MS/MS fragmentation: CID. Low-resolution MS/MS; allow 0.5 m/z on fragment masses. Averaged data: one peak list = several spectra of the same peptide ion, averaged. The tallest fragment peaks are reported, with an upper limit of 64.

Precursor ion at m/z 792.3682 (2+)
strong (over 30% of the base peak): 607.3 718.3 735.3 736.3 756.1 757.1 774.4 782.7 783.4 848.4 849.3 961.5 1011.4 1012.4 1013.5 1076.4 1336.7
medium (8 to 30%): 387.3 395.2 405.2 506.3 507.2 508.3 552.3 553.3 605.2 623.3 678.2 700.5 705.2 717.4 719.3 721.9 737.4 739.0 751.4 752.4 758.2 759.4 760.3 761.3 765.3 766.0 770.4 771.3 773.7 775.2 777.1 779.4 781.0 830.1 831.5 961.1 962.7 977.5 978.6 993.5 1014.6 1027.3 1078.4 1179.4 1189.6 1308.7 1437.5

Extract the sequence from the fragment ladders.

The 2+ precursor ion, m/z 792.3682, has neutral mass 1582.722 Da.

The y ions, taken from the C-terminus, build up from water plus a proton (19.018):
y 405.2: +386.2 = residues not identified by this step
y 506.3: +101.1 = T
y 607.3: +101.0 = T
y 735.3: +128.0 = K/Q
y 848.4: +113.1 = L/I
y 961.5: +113.1 = L/I
y 1076.4: +114.9 = D
y 1189.6: +113.2 = L/I
y 1336.7: +147.1 = perhaps F, or M(+15.99)
Intact peptide (MH+) less the final y ion: 247.0 = residues not identified by this step

b series from the N-terminal end, starting value H+ (1.007):
b 395.2: +394.2 = residues not identified by this step
b 508.3: +113.1 = L/I
b 623.3: +115.0 = D
b 977.5: +354.2 = residues not identified by this step
b 1078.4: +100.9 = T
b 1179.4: +101.0 = T
b 1308.7: +129.3 = E
b 1437.5: +128.8 = E
Step from the last b ion to MH+ less water: 128.2 = K/Q

The steps fix [247.0 Da][147.1 Da]LDLL(K/Q)TTEE(K/Q), where a mass stands for residues that they leave open. L = Leu or Ile.

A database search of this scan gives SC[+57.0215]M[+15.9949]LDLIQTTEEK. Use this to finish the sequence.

247.0 Da is SC[+57.0215], whose residues add up to 247.063.
147.1 Da is M[+15.9949], whose residues add up to 147.035.
The whole peptide comes to 1582.722 Da, against 1582.722 measured.

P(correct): 99%
Labelled peaks:
405.2: y3
506.3: y4
607.3: y5
735.3: y6
848.4: y7
961.5: y8
1076.4: y9
1189.6: y10
1336.7: y11
395.2: b3
508.3: b4
623.3: b5
977.5: b8
1078.4: b9
1179.4: b10
1308.7: b11
1437.5: b12
605.2: b5-H2O
718.3: b6-H2O or y6-NH3
783.4: precursor-H2O(2+)
507.2: y4 M+1
978.6: b8 M+1